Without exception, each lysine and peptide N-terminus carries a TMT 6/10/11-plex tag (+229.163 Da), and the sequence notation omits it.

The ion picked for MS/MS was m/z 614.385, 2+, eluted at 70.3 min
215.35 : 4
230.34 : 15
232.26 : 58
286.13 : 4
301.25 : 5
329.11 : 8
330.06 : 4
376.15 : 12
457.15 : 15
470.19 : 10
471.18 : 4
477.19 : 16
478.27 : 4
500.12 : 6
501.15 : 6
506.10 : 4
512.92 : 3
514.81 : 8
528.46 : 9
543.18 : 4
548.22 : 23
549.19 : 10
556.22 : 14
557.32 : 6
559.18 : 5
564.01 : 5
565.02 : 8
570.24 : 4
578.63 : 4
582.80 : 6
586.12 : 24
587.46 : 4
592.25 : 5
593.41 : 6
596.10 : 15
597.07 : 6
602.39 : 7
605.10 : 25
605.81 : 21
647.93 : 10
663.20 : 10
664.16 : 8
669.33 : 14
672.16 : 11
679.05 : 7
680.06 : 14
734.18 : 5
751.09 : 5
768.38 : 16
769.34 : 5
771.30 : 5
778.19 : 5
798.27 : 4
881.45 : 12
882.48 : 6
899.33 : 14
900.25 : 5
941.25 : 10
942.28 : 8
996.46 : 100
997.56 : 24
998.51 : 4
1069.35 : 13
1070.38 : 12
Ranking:
1. VQVLVLDGR (99%)
Chemical formula: C52[13C]4H99N14[15N]O15
Monoisotopic mass: 1226.7550 Da
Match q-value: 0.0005
From protein: Large ribosomal subunit protein uL13 (RPL13A, P40429)
Organism: Homo sapiens
Specificity: one end was not made by the enzyme
Order not fixed by the main ion series: G8-R9
Assigned peaks: a1 at 301.25; b1 at 329.11; b2 at 457.15; b3 at 556.22; b3 isotope at 557.32; y5 at 559.18; prec-H2O++ at 605.10; b4 at 669.33; y6 at 672.16; b5 at 768.38; b5 isotope at 769.34; y7 at 771.30; b6 at 881.45; b6 isotope at 882.48; y8 at 899.33; y8 isotope at 900.25; b7 at 996.46; b7 isotope at 997.56

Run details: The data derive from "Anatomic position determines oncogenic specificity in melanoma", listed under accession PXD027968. The sample was sourced from Homo sapiens. Sample details: strain: WM3918; material: melanoma cells; genotype: CRKL overexpression; extract: anti-V5 immunoprecipitation; multiplexed groups: V5-tagged CRKL bait (6 replicates) and untagged CRKL control (5 replicates). Proteins were proteolysed with trypsin. Peptides were fragmented with CID and the spectra were recorded on Orbitrap Fusion Lumos. MS2 resolution: low (0.5 m/z tolerance).